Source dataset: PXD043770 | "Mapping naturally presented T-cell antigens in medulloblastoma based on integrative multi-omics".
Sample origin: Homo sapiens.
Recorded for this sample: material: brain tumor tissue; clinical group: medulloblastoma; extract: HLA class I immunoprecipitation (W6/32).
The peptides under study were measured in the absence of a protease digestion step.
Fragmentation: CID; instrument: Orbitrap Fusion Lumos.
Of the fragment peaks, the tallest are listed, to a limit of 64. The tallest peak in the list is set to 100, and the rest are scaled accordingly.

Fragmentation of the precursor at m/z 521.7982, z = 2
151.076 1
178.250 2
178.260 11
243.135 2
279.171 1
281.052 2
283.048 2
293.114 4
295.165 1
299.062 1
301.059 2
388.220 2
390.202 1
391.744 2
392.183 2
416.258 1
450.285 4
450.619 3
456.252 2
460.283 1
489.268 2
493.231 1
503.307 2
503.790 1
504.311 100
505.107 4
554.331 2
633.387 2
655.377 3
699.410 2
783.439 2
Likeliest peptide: QLAQLTQQL
Probability correct: 85%
Modifications: none | Chemical formula: C45H79N13O15 | Theoretical neutral mass: 1041.5819 Da | Precursor mass error: -0.0 ppm | Cleavages seen: 3 of 8 | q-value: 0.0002 | Protein: Coiled-coil domain-containing protein 107 (CCDC107, Q8WV48) | Location: 109-117 | Neutral mass: 1041.582 Da | Order not fixed by the main ion series: Q1-L5, Q8-L9
Fragment matches: 388.220 y3 | 489.268 y4 | 554.331 b5 | 655.377 b6 | 783.439 b7 | 243.135 y2-NH3